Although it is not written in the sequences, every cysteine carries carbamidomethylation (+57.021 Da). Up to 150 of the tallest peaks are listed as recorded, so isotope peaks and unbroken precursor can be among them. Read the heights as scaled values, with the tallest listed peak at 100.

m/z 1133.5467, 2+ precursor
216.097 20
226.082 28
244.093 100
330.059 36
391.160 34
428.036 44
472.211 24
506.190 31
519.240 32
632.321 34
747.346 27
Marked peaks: 519.240 y4, 632.321 y5, 747.346 y6, 244.093 b2, 391.160 b3, 506.190 b4, 226.082 b2-H2O, 216.097 a2
Candidate peptides:
#1 NEFDLSSVTIGLGWDINEEK - 90%
Chemical formula: C100H152N24O36 | Bond coverage: 6 of 19 | Neutral mass: 2265.079 Da

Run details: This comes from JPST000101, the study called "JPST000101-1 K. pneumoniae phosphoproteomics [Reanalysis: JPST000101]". The sample originates from Klebsiella pneumoniae. Experimental condition: extract: phosphopeptide enrichment. The digestion used trypsin. Spectra from TripleTOF 5600.